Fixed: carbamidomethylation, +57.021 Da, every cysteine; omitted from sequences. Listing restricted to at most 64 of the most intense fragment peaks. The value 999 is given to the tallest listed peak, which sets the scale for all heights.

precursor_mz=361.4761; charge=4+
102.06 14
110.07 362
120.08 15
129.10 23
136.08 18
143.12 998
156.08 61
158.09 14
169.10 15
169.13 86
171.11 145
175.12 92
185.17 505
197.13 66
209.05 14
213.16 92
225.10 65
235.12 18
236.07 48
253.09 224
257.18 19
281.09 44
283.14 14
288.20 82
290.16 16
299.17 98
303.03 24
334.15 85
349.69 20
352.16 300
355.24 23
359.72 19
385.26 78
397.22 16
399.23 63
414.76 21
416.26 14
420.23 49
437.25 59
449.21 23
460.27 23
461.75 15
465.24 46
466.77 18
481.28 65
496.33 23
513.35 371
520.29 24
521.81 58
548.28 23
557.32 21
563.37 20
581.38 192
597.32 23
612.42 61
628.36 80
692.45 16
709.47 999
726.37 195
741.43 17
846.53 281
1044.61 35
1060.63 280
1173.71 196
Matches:
- GIVIVDHPVPLRK (99%)
Modified residues: none; Molecular formula: C67H115N19O16; Monoisotopic mass: 1441.8769 Da; Error: -1.1 ppm; Explained intensity: 76%; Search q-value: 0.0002; Organism: Verticillium dahliae; Stretches of unproven order: G1-I2, P10-K13
Annotation:
709.47 → y(6)+
143.12 → a(2)+
185.17 → internal IV-CO
513.35 → y(4)+
110.07 → Imm-H
352.16 → internal VDH
846.53 → y(7)+
1060.63 → y(9)+
253.09 → internal DH
1173.71 → y(10)+
171.11 → b(2)+
213.16 → internal IV
169.13 → internal PV-CO
197.13 → internal PV
225.10 → internal DH-CO
481.28 → y(8)++
612.42 → y(5)+
521.81 → y(9)-H2O++
465.24 → internal IVDH
129.10 → y(1)-H2O+
449.21 → internal VDHP
355.24 → y(6)++
496.33 → y(4)-NH3+
563.37 → internal PVPLR
257.18 → y(4)++
235.12 → internal HP
692.45 → y(6)-NH3+

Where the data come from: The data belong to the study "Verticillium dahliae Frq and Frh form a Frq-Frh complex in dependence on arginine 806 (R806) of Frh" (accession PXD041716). The sample material stems from Verticillium dahliae JR2. The sample: strain: JR2; material: mycelium; medium: simulated xylem medium; time: 2 days; extract: GFP pull-down eluate. Proteins were proteolysed with trypsin. Acquisition instrument: Q Exactive HF. The software merged each recognised isotope cluster into one peak at charge 1.